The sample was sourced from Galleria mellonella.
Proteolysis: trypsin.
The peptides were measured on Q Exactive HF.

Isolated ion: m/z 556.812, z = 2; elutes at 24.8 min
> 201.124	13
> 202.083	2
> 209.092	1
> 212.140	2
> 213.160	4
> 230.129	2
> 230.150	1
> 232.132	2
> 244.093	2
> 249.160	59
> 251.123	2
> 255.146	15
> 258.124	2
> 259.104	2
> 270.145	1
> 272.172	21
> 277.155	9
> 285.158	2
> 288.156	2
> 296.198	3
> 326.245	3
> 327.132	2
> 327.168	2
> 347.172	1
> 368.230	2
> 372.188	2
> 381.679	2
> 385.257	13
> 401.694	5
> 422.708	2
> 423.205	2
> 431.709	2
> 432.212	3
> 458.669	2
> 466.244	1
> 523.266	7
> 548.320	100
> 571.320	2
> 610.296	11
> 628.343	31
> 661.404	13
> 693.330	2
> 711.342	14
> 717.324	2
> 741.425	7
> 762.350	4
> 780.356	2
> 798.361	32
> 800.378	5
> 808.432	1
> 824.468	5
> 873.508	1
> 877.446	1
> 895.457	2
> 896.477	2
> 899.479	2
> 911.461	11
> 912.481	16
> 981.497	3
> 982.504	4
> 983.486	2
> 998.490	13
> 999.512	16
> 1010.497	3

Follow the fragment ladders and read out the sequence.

For the precursor at m/z 556.812 in charge state 2+, the neutral mass is 1111.609 Da.

y series read C-terminus first; origin at water plus a proton (19.018):
y2 272.172: +253.154 = a gap, perhaps P + R
y3 385.257: +113.085 = L/I
y4 571.320: +186.063 = E(+57.02)
y5 628.343: +57.023 = G
y6 741.425: +113.082 = L/I
y8 912.481: +171.056 = a gap, perhaps G + N
y9 999.512: +87.031 = S
How far from the last y ion to MH+? 113.10 = L/I

With a proton (1.007) as the starting point, the b ladder from the N-terminus reads:
b2 201.124: +200.117 = a gap, perhaps L/I + S, or T + V
b4 372.188: +171.064 = a gap, perhaps G + N

These steps get as far as LS[171.064]LGE(cam)L[253.154], leaving the gaps open. Leu and Ile weigh the same, so both are written L.

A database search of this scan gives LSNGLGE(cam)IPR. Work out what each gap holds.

NG weighs 171.064, for the gap of 171.064.
PR weighs 253.154, for the gap of 253.154.
Calculated mass 1111.599 Da; observed 1111.609 Da.

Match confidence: probable, 90%
Peak identities: 272.17 (y2+), 385.26 (y3+), 571.32 (y4+), 628.34 (y5+), 741.43 (y6+), 912.48 (y8+), 999.51 (y9+), 201.12 (b2+), 372.19 (b4+), 255.15 (y2-NH3+), 368.23 (y3-NH3+), 895.46 (y8-NH3+), 982.50 (y9-NH3+), 259.10 (internal SNG), 285.16 (internal NGL)